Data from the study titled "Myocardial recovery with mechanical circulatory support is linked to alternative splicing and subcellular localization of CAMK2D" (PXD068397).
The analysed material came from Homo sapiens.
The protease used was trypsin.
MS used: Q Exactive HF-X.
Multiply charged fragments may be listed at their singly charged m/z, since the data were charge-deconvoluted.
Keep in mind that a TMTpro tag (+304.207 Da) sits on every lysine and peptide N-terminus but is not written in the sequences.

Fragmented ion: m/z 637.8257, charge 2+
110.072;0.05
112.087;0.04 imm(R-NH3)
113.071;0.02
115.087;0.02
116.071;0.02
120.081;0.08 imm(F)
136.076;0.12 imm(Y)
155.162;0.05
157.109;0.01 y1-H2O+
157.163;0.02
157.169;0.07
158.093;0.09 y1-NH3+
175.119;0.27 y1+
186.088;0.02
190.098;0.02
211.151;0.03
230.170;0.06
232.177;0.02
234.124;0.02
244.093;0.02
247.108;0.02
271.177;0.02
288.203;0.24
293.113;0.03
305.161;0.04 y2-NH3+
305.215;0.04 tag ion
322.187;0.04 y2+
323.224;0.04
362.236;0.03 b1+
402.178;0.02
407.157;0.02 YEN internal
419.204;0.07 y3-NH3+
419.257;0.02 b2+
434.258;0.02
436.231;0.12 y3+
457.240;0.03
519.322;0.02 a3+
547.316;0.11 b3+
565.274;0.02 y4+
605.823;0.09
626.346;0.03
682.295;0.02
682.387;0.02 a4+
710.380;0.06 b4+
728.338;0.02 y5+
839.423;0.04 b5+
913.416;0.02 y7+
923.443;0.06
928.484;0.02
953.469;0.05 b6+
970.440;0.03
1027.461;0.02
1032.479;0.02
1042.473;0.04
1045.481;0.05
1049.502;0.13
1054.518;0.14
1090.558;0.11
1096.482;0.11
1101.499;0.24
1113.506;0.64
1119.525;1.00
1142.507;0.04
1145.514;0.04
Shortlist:
* GGQYENFR 99%
Precursor mass error: -0.6 ppm
Backbone bonds with an ion: 7 of 7
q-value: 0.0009
Source protein: Zinc finger CCCH domain-containing protein 18 (ZC3H18, Q86VM9)
Position in protein: 382-389
Observed mass: 1273.637 Da